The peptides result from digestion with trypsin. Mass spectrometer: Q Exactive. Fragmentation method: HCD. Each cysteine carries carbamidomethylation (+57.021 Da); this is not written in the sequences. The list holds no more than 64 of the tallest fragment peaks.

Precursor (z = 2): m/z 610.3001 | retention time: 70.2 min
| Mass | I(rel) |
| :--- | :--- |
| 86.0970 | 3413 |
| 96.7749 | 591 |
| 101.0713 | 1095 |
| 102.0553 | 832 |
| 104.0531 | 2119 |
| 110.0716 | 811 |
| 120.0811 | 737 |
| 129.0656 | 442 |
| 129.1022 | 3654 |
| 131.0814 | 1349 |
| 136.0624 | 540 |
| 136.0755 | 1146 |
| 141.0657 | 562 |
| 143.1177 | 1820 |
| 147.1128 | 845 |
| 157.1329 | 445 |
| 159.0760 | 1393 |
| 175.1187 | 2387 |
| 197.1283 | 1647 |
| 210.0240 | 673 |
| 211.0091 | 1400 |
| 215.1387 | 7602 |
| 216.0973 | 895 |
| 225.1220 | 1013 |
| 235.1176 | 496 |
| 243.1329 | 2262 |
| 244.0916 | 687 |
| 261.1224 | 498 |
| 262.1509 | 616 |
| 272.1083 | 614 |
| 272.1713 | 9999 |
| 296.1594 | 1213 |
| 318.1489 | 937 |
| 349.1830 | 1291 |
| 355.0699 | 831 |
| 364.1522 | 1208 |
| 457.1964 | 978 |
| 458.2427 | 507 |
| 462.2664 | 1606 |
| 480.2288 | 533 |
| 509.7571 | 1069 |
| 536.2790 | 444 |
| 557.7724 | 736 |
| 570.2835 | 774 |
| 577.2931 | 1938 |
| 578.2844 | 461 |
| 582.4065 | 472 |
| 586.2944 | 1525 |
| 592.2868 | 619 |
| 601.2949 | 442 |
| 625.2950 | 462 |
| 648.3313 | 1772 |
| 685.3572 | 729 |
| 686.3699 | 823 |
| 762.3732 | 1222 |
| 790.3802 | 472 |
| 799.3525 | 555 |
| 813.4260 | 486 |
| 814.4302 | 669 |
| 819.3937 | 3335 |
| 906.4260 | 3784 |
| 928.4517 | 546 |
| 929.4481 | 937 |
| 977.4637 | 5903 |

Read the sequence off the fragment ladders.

The 2+ precursor ion, m/z 610.3001, has neutral mass 1218.586 Da.

The y ions, taken from the C-terminus, build up from water plus a proton (19.018):
y1 175.1187: +156.1009 = R
y2 262.1509: +87.0322 = S
y3 349.1830: +87.0321 = S
y4 462.2664: +113.0834 = L/I
y5 577.2931: +115.0267 = D
y6 648.3313: +71.0382 = A
y7 762.3732: +114.0419 = N
y8 819.3937: +57.0205 = G
y9 906.4260: +87.0323 = S
y10 977.4637: +71.0377 = A
Step from the last y ion to MH+: 242.13 = a gap consistent with E + L/I, or K + N

That gives [gap 242.13]ASGNADLSSR; these steps do not settle the rest. Mass does not tell L from I, so L stands for either.

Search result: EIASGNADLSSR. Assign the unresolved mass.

242.13: EI, 242.127 by calculation
Calculated mass 1218.584 Da; observed 1218.586 Da.

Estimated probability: 0.99
Assignments:
215.14 a2
977.46 y10
906.43 y9
86.10 immonium L/I
819.39 y8
175.12 y1
243.13 b2
577.29 y5
648.33 y6
462.27 y4
159.08 int. AS
131.08 int. AS-CO
349.18 y3
762.37 y7
296.16 b3-H2O
225.12 b2-H2O
216.10 int. ASG
102.06 a1
262.15 y2
141.07 int. AS-H2O
480.23 y10-H2O²⁺
625.30 b7-H2O
601.29 precursor-H2O²⁺